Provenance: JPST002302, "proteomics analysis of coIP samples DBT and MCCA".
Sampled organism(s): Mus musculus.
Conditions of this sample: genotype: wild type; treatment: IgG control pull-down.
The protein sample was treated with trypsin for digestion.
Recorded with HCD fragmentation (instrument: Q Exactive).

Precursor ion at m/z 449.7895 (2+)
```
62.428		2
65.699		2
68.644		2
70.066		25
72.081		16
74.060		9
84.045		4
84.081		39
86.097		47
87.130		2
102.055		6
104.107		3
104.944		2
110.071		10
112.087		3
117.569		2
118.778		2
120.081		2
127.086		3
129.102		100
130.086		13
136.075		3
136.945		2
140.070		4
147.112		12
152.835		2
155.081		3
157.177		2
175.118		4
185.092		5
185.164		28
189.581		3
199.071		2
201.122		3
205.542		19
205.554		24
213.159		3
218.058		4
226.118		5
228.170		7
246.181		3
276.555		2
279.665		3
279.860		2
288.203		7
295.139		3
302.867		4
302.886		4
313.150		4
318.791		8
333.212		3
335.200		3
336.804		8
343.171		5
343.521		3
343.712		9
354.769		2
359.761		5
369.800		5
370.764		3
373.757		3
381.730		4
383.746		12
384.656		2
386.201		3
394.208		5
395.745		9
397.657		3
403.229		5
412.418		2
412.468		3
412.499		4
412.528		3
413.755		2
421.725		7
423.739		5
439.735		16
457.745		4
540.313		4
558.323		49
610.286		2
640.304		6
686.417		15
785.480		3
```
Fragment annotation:
y1: 147.112
y2: 246.181
y3: 333.212
y6: 558.323
y6++: 279.665
y7: 686.417
y7++: 343.712
y8: 785.480
b2: 213.159
y1-H2O: 129.102
y1-NH3: 130.086
y2-H2O: 228.170
y6-H2O: 540.313
y7-NH3++: 335.200
a2: 185.164
internal PGA: 226.118
internal PGAS: 313.150
immonium P: 70.066
immonium V: 72.081
immonium K-NH3: 84.081
immonium L/I: 86.097
Candidate: LVKPGASVK [good]
Calculated mass: 897.5648 Da
Error: -0.3 ppm
Share of listed intensity explained: 57%
Bonds covered: 6 of 8
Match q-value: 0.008